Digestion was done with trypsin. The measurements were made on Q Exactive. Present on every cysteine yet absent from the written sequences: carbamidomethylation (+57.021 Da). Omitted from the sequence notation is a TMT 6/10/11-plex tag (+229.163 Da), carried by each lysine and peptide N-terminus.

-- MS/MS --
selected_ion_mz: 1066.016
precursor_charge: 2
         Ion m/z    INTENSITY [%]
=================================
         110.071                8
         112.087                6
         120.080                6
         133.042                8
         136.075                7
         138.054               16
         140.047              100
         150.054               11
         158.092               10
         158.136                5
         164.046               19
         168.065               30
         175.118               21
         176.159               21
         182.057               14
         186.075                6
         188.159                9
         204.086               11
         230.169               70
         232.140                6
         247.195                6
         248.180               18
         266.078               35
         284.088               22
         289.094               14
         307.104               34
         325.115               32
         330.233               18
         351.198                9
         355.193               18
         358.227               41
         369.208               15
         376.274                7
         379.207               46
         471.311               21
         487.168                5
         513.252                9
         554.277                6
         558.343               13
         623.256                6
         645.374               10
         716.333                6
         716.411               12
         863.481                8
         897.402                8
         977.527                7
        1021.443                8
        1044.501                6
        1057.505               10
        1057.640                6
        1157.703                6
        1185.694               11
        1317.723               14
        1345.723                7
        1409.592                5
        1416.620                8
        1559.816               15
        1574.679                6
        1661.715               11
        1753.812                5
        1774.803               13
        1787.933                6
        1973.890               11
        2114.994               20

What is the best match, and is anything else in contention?
QLSSAFNQETTSNDFGR - very high, 99%

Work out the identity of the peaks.
112.087 [imm(R-17)], 120.080 [imm(F)], 158.092 [y1-17], 175.118 [y1], 230.169 [whole tag], 232.140 [y2], 330.233 [a1], 358.227 [b1], 379.207 [y3], 471.311 [b2], 558.343 [b3], 645.374 [b4], 716.411 [b5], 863.481 [b6], 897.402 [y8], 977.527 [b7], 1057.505 [prec-17^2+]

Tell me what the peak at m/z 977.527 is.
That peak, m/z 977.527, is b7: the first 7 residues (QLSSAFN), charge 1+.

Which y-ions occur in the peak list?
y1, y2, y3 and y8.

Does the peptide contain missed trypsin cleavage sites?
The peptide contains none.

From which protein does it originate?
t-SNARE coiled-coil homology domain-containing protein (NEMVEDRAFT_v1g245317, A7SHI7), residues 154 to 170 (other genes whose proteins hold it: 1).